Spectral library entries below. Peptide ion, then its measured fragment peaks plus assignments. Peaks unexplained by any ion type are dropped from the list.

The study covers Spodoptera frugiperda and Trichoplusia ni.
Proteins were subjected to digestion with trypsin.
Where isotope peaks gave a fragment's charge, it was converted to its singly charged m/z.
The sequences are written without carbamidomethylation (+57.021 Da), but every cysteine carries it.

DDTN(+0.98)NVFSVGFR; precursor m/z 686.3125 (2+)
120.081 (22.4%) [imm(F)];
158.092 (7.2%) [y1-NH3];
175.119 (26.1%) [y1];
203.066 (11.2%) [a2];
217.081 (7.7%) [internal-DT];
230.077 (6.6%) [internal-N(+0.98)N];
231.061 (24.7%) [b2];
314.098 (9.1%) [b3-H2O];
322.187 (6.3%) [y2];
331.125 (7.2%) [internal-TN(+0.98)N];
332.107 (7.2%) [b3];
362.183 (7.5%) [y3-NH3];
379.208 (23.8%) [y3];
429.127 (6.2%) [b4-H2O];
478.277 (11.3%) [y4];
544.153 (5.9%) [b5-NH3];
565.310 (35.5%) [y5];
660.245 (5.4%) [b6];
712.378 (100.0%) [y6];
811.447 (22.9%) [y7];
925.489 (26.0%) [y8];
1040.518 (16.7%) [y9]
Match probability: 99%

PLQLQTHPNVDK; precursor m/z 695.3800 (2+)
110.072 (27.7%) [imm(H)];
129.102 (60.9%) [y1-H2O];
130.087 (33.9%) [y1-NH3];
147.113 (68.2%) [y1];
183.149 (98.2%) [a2];
211.144 (45.7%) [b2];
212.103 (19.0%) [internal-PN];
235.119 (25.6%) [internal-HP];
242.150 (20.8%) [internal-LQ];
262.140 (21.4%) [y2];
311.172 (14.9%) [internal-PNV];
339.203 (68.7%) [b3];
361.207 (15.4%) [y3];
426.198 (16.6%) [internal-PNVD];
572.304 (100.0%) [y5];
691.353 (14.5%) [y6-H2O];
810.409 (20.8%) [y7];
921.449 (14.1%) [y8-NH3];
938.470 (13.8%) [y8];
1051.555 (33.0%) [y9];
1162.588 (23.4%) [y10-NH3];
1179.614 (13.5%) [y10]
Match probability: 99%